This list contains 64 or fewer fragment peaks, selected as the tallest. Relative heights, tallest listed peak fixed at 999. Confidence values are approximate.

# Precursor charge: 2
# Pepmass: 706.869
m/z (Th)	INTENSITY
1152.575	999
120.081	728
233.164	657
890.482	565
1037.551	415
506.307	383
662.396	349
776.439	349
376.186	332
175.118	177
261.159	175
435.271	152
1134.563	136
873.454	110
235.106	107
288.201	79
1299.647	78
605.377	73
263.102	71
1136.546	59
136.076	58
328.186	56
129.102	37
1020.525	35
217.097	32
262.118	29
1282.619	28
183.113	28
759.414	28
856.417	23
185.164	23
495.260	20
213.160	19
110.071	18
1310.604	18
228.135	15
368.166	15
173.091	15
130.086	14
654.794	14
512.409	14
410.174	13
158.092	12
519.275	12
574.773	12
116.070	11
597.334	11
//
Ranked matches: {"LFDFNNGVAFIR": "99%"}
Molecular formula: C67H97N17O17; Theoretical neutral mass: 1411.7248 Da; Explained intensity: 92%; Cleavages seen: 11 of 11; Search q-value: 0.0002; Precursor neutral mass: 1411.723 Da
Fragment matches: 1152.575: y10, 120.081: immonium F, 233.164: a2, 890.482: y8, 1037.551: y9, 506.307: y4, 662.396: y6, 776.439: y7, 376.186: b3, 175.118: y1, 261.159: b2, 435.271: y3, 1134.563: y10-H2O, 873.454: y8-NH3, 235.106: int(FD-CO), 288.201: y2, 1299.647: y11, 605.377: y5, 263.102: int(FD), 1020.525: y9-NH3, 262.118: int(FN), 1282.619: y11-NH3, 759.414: y7-NH3, 228.135: int(GVA), 158.092: y1-NH3, 519.275: y9++

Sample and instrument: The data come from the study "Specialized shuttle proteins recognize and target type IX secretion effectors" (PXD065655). This one is from Flavobacterium johnsoniae. Experimental condition: strain: CJ1827 (streptomycin-resistant derivative of ATCC 17061); material: cell lysate; medium: Casitone Yeast Extract (CYE); extract: anti-GFP co-immunoprecipitation after DSSO cross-linking. Digestion: trypsin. Mass spectrometer: Q Exactive Plus. The software merged each recognised isotope cluster into one peak at charge 1.